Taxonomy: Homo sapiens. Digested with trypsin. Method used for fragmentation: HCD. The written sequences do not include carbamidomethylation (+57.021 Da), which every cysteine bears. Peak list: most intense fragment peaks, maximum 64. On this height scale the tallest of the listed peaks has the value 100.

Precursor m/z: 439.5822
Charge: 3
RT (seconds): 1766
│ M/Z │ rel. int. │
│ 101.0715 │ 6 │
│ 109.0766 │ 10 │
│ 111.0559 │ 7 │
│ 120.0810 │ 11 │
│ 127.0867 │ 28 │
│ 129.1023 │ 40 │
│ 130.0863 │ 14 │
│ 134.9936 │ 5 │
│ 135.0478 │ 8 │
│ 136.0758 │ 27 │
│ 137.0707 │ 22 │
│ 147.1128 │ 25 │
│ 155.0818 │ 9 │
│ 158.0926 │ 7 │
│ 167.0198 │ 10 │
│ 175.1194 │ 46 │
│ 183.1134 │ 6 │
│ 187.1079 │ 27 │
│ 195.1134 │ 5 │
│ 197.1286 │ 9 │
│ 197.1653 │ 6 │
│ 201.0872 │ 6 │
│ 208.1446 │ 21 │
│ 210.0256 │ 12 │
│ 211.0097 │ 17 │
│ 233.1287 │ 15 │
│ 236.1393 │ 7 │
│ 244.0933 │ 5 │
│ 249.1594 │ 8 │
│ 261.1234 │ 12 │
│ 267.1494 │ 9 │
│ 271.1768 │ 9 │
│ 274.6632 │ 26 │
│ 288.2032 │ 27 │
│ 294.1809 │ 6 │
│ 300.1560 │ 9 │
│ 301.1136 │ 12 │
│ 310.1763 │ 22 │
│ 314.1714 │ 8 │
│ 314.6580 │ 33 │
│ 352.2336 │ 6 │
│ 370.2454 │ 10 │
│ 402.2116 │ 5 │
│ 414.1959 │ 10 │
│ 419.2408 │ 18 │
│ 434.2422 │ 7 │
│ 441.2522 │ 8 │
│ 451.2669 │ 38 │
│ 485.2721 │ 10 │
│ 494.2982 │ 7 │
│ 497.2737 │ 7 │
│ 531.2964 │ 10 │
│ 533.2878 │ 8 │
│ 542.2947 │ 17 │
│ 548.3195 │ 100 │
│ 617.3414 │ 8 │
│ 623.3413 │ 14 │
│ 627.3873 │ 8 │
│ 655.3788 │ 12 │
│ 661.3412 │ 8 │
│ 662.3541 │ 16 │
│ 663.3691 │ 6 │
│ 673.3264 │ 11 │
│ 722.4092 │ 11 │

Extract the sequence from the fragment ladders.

At charge 3+, a precursor m/z of 439.5822 gives a neutral mass of 1315.725 Da.

The y ladder begins at 19.018 (water plus a proton) and is read from the C-terminus:
y1 175.1194: +156.1016 = R
y2 288.2032: +113.0838 = L/I
y3 451.2669: +163.0637 = Y
y4 548.3195: +97.0526 = P
MH+ exceeds the last y ion by 768.41, corresponding to an unread stretch

b series, N-terminal end first, starting from the mass of a proton (1.007):
b 370.2454: +369.2381 = an unread stretch
b 485.2721: +115.0267 = D
b 542.2947: +57.0226 = G
b 655.3788: +113.0841 = L/I

Given the precursor mass, the b ion at 655.3788 and the y ion at 548.3195 break bonds that are 114.04 apart: N

That gives (369.2381 Da)DGLNPYLR; these steps do not settle the rest. L = Leu or Ile.

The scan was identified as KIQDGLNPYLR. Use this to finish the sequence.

369.2381 = KIQ (calculated 369.238)
Its calculated mass is 1315.725 Da, and the precursor gives 1315.725.

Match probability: 0.99
Fragment matches: imm. Q 101.07; imm. Y 136.08; y1-NH3 158.09; y1 175.12; y2-NH3 271.18; y4++ 274.66; y2 288.20; internal-QDG 301.11; b3-H2O 352.23; b3 370.25; internal-IQDG 414.20; y3-NH3 434.24; y3 451.27; b4 485.27; y4-NH3 531.30; b5 542.29; y4 548.32; a6 627.39; b6 655.38